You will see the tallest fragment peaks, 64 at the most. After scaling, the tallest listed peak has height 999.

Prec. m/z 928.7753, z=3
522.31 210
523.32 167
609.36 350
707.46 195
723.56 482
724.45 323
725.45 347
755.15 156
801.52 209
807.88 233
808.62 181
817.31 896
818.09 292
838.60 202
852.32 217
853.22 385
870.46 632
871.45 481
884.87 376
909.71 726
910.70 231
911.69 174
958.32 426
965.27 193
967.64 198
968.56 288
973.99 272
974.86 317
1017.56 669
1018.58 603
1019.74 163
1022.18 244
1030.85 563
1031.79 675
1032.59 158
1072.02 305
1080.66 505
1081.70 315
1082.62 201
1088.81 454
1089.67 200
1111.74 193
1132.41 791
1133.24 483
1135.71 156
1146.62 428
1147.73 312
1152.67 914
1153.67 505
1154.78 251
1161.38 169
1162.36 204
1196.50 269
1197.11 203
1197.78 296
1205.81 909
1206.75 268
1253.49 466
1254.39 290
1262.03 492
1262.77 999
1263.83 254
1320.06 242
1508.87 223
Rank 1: YVISYVLENAPEEMEFFNSFIDK
ID confidence: confident
Calculated mass: 2783.3040 Da; Error: +0.0 ppm; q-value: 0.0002; Protein's organism: Clostridioides difficile; Order not fixed by the main ion series: Y1-V6, P11-M14, I21-D22
Identified fragments:
522.31 210 y4
523.32 167 ?
609.36 350 y5
707.46 195 b6-H2O
723.56 482 y6
724.45 323 ?
725.45 347 b6
755.15 156 ?
801.52 209 ?
807.88 233 y13-H2O 2+
808.62 181 ?
817.31 896 y13 2+
818.09 292 ?
838.60 202 b7
852.32 217 y14 2+
853.22 385 ?
870.46 632 y7
871.45 481 ?
884.87 376 b15 2+
909.71 726 y15 2+
910.70 231 ?
911.69 174 ?
958.32 426 b16 2+
965.27 193 ?
967.64 198 b8
968.56 288 ?
973.99 272 y16 2+
974.86 317 ?
1017.56 669 y8
1018.58 603 ?
1019.74 163 ?
1022.18 244 ?
1030.85 563 y17 2+
1031.79 675 b17 2+
1032.59 158 ?
1072.02 305 ?
1080.66 505 ?
1081.70 315 ?
1082.62 201 ?
1088.81 454 b18 2+
1089.67 200 ?
1111.74 193 ?
1132.41 791 b19 2+
1133.24 483 ?
1135.71 156 b10-NH3
1146.62 428 y9
1147.73 312 y9 isotope
1152.67 914 b10
1153.67 505 b10 isotope
1154.78 251 ?
1161.38 169 ?
1162.36 204 ?
1196.50 269 ?
1197.11 203 ?
1197.78 296 ?
1205.81 909 b20 2+
1206.75 268 ?
1253.49 466 ?
1254.39 290 ?
1262.03 492 b21 2+ or y21 2+
1262.77 999 ?
1263.83 254 ?
1320.06 242 b22 2+
1508.87 223 ?

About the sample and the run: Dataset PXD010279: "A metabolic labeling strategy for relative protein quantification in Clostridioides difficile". Sample source (organism): Clostridioides difficile 630. Recorded for this sample: strain: 630Δerm; material: cells; extract: cytosolic protein fraction; medium: brain heart infusion (BHI) complex medium; time: late exponential phase; internal standard: 15N-labelled cells grown on 15N-CDCM. Proteolysis: trypsin. Note that the data were acquired on LTQ Orbitrap Velos with CID fragmentation. Fragment tolerance: 0.5 m/z.